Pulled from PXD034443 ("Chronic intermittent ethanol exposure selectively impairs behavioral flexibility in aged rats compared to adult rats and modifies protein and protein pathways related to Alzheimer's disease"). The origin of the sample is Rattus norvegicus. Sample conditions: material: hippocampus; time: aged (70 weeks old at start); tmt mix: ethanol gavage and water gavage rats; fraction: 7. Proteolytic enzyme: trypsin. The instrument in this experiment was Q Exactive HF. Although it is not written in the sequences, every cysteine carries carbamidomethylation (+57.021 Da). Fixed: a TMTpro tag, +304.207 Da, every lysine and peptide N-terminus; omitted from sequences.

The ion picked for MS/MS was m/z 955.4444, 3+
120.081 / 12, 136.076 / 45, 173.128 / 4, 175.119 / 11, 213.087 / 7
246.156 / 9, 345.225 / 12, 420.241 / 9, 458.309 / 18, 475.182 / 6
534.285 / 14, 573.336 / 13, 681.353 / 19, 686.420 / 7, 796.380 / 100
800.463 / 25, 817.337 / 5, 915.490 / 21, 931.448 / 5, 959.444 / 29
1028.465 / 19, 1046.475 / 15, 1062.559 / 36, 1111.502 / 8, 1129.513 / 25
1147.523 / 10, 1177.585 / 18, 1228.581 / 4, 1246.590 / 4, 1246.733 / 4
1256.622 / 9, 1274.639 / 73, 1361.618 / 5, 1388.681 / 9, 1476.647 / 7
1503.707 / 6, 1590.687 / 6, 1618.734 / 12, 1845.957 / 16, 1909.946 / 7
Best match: DGGFDYSTVDDNPDFDNLDIVAR
Confidence: firm
PTMs: only the fixed ones | Molecular formula: C118[13C]7H183N29[15N]2O46 | Theoretical neutral mass: 2863.3109 Da | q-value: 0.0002 | From protein: Coiled-coil domain containing 97 (Ccdc97, D4A4L2) | Residues: 295-317 | Taxon: Rattus norvegicus | Stretches of unproven order: none
Peak labels:
796.380  b5
1274.639  y11
136.076  imm(Y)
1062.559  y9
959.444  b6
800.463  y7
1129.513  b8-H2O
915.490  y8
681.353  b4
1028.465  b7-H2O
1177.585  y10
458.309  y4
1046.475  b7
534.285  b3
573.336  y5
1618.734  y14
120.081  imm(F)
345.225  y3
175.119  y1
1147.523  b8
246.156  y2
1388.681  y12
1256.622  y11-H2O
420.241  b1
213.087  internal-PD
1476.647  b11
686.420  y6
1503.707  y13
475.182  internal-PDFD
1590.687  b12
931.448  a6
1361.618  b10
1246.590  b9
1228.581  b9-H2O